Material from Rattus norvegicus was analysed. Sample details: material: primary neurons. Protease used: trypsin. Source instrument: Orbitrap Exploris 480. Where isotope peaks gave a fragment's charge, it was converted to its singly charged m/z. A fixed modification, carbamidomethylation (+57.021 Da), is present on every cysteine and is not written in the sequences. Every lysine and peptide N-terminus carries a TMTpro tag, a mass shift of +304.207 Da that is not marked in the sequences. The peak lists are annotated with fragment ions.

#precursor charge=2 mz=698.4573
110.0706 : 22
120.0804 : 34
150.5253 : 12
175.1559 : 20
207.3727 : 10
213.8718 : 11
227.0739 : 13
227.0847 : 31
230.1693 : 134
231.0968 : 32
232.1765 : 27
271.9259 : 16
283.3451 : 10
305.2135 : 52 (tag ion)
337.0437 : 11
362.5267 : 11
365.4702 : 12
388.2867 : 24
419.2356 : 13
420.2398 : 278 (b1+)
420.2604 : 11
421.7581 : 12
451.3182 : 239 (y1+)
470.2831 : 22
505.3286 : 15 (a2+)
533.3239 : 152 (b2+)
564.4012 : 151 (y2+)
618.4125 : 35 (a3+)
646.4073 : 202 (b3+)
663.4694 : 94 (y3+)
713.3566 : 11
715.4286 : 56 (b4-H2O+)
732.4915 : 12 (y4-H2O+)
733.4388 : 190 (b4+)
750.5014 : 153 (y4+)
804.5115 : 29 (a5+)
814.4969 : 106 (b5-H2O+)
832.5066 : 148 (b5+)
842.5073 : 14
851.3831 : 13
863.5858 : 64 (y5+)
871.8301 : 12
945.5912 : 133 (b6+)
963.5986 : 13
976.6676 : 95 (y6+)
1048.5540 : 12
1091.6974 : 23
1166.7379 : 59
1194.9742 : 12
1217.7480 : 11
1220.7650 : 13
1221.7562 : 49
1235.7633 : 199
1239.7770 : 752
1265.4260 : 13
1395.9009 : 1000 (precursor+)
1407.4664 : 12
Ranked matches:
1. DLLSVLK, probability 0.99
Formula: C52[13C]14H116N10[15N]4O17
Theoretical neutral mass: 1394.8994 Da
Precursor error: +0.5 ppm
Intensity explained: 65%
From protein: EF-hand calcium binding domain 3 (Efcab3, A0ABK0L5C7)
Residues: 1698-1704
Taxon: Rattus norvegicus